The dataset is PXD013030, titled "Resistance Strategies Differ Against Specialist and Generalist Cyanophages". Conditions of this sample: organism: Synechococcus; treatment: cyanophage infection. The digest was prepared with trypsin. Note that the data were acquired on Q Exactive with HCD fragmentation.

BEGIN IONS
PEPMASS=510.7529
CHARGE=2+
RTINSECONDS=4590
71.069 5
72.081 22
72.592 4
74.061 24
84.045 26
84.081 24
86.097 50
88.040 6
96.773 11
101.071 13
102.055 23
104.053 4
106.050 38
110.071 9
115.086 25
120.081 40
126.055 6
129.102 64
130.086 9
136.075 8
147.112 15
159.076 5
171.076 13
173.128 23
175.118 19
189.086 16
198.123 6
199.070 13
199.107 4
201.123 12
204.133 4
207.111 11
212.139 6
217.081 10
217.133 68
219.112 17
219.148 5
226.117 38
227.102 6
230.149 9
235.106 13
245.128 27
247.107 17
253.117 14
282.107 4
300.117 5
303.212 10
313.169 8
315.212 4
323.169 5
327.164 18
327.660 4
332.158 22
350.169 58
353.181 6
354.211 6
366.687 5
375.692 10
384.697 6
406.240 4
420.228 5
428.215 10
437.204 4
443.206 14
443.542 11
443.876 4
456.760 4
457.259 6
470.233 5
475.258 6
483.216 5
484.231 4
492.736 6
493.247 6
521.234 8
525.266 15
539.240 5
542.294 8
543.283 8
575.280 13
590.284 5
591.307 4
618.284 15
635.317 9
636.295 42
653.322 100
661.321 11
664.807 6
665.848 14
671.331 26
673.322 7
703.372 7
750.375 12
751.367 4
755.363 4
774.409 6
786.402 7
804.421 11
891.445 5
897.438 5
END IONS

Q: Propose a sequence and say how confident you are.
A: ESTKPQPFS, probability 99%

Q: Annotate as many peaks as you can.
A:
y1 +S	106.050
y2 +F	253.117
y3 +P	350.169
y5 +PQ	575.280
y6 +K	703.372
y7 +T	804.421
y8 +S	891.445
b2 +ES	217.081
b6	671.331
b7 2+ +P	384.697
y1-H2O	88.040
y2-H2O	235.106
y3-H2O	332.158
y7-H2O	786.402
b2-H2O	199.070
b3-H2O	300.117
b4-H2O	428.215
b5-H2O	525.266
b6-H2O	653.322
b6-H2O 2+	327.164
b6-NH3 2+	327.660
b7-H2O	750.375
b7-NH3	751.367
b7-H2O 2+	375.692
b8-H2O	897.438
a1	102.055
a2	189.086
int(PQP)	323.169
int(KPQ)	354.211
Imm-T	74.061
Imm-E-H2O	84.045
Imm-K-NH3	84.081
Imm-Q	101.071
Imm-F	120.081

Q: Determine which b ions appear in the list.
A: b2, b6 and b7.

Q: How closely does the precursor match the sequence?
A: Expected m/z 510.7535; deviation -1.1 ppm.

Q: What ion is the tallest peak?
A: At m/z 653.322 the ion is b6-H2O, which denotes the first 6 residues (ESTKPQ), charge 1+ after loss of water.